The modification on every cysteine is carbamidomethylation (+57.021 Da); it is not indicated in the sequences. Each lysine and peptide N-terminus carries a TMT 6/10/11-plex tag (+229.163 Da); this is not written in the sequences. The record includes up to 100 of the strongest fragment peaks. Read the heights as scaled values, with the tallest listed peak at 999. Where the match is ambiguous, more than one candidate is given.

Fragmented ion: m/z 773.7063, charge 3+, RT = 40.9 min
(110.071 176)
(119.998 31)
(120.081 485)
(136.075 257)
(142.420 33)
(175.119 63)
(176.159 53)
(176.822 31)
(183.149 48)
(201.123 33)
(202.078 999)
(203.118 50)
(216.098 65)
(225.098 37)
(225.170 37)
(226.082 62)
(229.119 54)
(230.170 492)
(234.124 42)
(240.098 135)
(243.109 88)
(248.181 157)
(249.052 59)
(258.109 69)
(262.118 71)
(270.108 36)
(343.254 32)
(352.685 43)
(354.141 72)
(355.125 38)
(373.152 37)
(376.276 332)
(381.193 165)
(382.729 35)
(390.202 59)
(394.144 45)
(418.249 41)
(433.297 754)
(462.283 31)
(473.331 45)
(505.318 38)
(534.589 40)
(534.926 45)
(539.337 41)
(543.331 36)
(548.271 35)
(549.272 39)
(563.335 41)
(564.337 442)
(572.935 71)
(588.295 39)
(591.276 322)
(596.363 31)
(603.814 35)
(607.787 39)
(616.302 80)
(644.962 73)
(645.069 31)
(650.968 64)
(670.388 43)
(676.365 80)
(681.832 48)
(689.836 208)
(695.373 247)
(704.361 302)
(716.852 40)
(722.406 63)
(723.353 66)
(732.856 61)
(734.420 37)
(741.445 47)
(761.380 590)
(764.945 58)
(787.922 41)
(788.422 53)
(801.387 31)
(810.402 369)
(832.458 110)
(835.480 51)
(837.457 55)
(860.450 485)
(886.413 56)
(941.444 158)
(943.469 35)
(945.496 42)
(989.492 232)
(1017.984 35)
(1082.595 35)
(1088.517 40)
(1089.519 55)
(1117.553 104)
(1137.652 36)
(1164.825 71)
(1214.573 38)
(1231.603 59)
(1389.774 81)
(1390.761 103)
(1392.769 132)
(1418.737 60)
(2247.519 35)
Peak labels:
- y1 +K, 376.276
- y2 +G, 433.297
- y3 +M, 564.337
- y4 +M, 695.373
- y5 +D, 810.402
- y6 +M, 941.444
- y7 +F, 1088.517
- b1 +C, 390.202
- b3 +SN, 591.276
- b4 +I, 704.361
- b5 +G, 761.380
- b6 +V, 860.450
- b7 +E, 989.492
- b8 +Q, 1117.553
- b9 +N, 1231.603
- b9-NH3, 1214.573
- a4, 676.365
- a6, 832.458
- int(VE-CO), 201.123
- int(VE), 229.119
- int(NF-CO), 234.124
- int(EQ-H2O), 240.098
- int(QN), 243.109
- int(EQ), 258.109
- int(NF), 262.118
- int(FMD), 394.144
- imm(F), 120.081
- cleaved tag, 230.170
Potential peptides:
1) CSNIGVEQNFMDMMGK: near certain
Chemical formula: C91[13C]8H161N23[15N]2O30S4; Calculated mass: 2318.0933 Da; Precursor mass error: +1.6 ppm; Share of listed intensity explained: 55%; Backbone bonds with an ion: 14 of 15; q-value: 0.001; Protein match: META domain-containing protein (EU348_10335, A0A411DMH5); Neutral mass: 2318.097 Da; Termini: one end was not made by the enzyme

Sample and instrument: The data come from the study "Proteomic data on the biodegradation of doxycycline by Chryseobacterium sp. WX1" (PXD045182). Source organism: Chryseobacterium sp. P567. Recorded for this sample: strain: WX1; material: cells; time: 24 h; medium: doxycycline degradation medium. The proteins had been digested by trypsin. Precursors were fragmented using HCD; instrument: Orbitrap Exploris 480.